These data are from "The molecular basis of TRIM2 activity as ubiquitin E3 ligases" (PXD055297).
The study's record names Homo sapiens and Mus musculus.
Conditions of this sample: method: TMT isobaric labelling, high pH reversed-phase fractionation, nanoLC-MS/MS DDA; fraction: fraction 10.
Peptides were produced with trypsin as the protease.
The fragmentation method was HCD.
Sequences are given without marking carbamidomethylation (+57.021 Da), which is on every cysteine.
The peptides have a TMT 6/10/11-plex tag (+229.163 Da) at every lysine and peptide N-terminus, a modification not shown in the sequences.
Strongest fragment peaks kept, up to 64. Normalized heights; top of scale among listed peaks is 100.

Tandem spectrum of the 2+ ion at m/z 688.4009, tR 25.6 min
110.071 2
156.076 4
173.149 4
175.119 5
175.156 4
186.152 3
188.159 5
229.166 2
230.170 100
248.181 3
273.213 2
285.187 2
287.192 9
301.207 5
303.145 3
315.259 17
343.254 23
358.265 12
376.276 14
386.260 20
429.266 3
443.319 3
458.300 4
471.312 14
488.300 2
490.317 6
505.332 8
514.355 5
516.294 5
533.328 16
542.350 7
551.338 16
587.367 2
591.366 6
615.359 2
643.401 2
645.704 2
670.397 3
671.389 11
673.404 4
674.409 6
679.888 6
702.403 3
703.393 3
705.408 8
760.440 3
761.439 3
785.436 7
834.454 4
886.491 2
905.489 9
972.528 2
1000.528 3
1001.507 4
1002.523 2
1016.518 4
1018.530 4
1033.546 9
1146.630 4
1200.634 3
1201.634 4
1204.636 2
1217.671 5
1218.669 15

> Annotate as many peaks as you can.
376.276: y(1) +K, 490.317: y(2) +N, 591.366: y(3) +T, 705.408: y(4) +N, 834.454: y(5) +E, 905.489: y(6) +A, 1033.546: y(7) +Q, 343.254: b(1) +I, 471.312: b(2) +Q, 542.350: b(3) +A, 671.389: b(4) +E, 785.436: b(5) +N, 886.491: b(6) +T, 1000.528: b(7) +N, 358.265: y(1)-18, 1016.518: y(7)-17, 315.259: a(1), 443.319: a(2), 514.355: a(3), 643.401: a(4), 972.528: a(7), 679.888: parent-17^2, 230.170: whole tag

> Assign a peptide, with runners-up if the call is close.
IQAENTNK
How sure: confident

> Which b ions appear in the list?
b1, b2, b3, b4, b5, b6 and b7.

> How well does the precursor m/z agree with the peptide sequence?
Theoretical m/z = 688.4009, thus error = 0.0 ppm.

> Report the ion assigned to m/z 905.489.
You are looking at y(6) at m/z 905.489, which corresponds to the last 6 residues (AENTNK), charge 1+.